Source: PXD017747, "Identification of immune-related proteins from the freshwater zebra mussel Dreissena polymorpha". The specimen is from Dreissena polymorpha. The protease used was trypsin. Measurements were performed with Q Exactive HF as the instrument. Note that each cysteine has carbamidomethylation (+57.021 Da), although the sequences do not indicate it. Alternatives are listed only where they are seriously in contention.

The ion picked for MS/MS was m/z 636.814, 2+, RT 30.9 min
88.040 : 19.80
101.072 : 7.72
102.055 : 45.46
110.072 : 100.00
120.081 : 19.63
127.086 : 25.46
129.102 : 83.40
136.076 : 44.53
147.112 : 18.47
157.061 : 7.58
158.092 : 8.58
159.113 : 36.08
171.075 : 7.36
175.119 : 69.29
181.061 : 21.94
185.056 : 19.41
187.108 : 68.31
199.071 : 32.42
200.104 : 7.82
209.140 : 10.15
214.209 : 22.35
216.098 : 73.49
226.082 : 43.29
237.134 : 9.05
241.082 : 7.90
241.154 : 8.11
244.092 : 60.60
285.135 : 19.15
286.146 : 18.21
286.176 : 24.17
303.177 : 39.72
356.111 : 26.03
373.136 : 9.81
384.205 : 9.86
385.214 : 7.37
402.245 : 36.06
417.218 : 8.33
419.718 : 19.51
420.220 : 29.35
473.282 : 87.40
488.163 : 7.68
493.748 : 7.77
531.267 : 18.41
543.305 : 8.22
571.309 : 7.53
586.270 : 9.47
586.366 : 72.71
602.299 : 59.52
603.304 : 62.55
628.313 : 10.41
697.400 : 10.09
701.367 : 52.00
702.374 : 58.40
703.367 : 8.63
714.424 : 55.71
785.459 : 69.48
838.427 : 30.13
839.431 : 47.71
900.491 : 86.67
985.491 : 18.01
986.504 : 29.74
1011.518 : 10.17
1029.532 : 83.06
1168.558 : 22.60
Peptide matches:
1. NEEDAQLAVQR (0.99)
Molecular formula: C51H85N17O21 | Calculated mass: 1271.6106 Da | Intensity explained: 45% | Bond coverage: 9 of 10 | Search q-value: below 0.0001 | Protein's organism: Dreissena polymorpha | Neutral mass: 1271.613 Da | Order not fixed by the main ion series: N1-E2
Peaks accounted for: 175.119 = y1, 303.177 = y2, 402.245 = y3, 473.282 = y4, 586.366 = y5, 714.424 = y6, 785.459 = y7, 900.491 = y8, 1029.532 = y9, 244.092 = b2, 373.136 = b3, 488.163 = b4, 158.092 = y1-NH3, 697.400 = y6-NH3, 1011.518 = y9-H2O, 226.082 = b2-H2O, 356.111 = b3-NH3, 216.098 = a2, 200.104 = int AQ, 88.040 = immonium D, 101.072 = immonium Q, 102.055 = immonium E
Likely co-fragmented peptide: SVVFHVANGGAGR, charge 2, m/z 635.84; its peaks: 187.108 = b2, 286.176 = b3, 417.218 = y5, 602.299 = y7, 701.367 = y8, 838.427 = y9, 985.491 = y10